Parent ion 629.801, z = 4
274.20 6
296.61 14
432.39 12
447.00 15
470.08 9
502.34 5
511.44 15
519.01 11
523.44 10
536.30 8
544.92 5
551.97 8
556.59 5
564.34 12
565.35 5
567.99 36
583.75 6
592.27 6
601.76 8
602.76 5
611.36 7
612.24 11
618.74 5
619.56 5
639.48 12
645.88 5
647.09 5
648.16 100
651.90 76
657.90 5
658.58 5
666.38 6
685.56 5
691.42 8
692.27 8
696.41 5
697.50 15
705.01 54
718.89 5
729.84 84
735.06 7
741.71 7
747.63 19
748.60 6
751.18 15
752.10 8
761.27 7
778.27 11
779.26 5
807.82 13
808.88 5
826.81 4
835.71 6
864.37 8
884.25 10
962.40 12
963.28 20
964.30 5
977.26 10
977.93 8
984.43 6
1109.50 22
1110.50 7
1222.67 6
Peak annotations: 648.16 y10^2, 651.90 y16^3, 567.99 y9^2, 1109.50 b10, 963.28 b17^2, 447.00 y7^2, 511.44 y8^2, 697.50 y17^3, 296.61 y4^2, 564.34 b5, 962.40 b9, 432.39 y10^3, 519.01 y12^3, 778.27 y12^2, 612.24 b11^2, 977.26 y16^2, 470.08 y11^3, 1110.50 b10 13C, 592.27 y4, 1222.67 b11, 565.35 b5 13C
Call: [Ammonia-loss]-C[Carbamidomethyl]GILHPGEDFLC[Carbamidomethyl]LEGKDFNRR
Assignment confidence: secure
Other possibilities: none found
Elemental formula: C109H166N32O33S2 | Calculated mass: 2515.1736 Da | Explained intensity: 50% | Bond coverage: 9 of 20 | Source protein: Plasma membrane calcium-transporting ATPase 1 (Atp2b1, G5E829) | Protein's organism: Mus musculus | Precursor neutral mass: 2515.175 Da | Residues the ladder does not order: C1-L4, P6-D9, G15-D17, F18-R21

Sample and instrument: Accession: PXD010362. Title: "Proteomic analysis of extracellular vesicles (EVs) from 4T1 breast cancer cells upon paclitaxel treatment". Origin (species): Mus musculus. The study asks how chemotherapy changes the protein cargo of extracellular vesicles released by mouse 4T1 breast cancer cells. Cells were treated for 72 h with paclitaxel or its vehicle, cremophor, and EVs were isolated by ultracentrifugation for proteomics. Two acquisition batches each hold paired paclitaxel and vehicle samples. The instrument in this experiment was LTQ Orbitrap Elite. Fragments were measured at unit resolution, so match them within 0.5 m/z.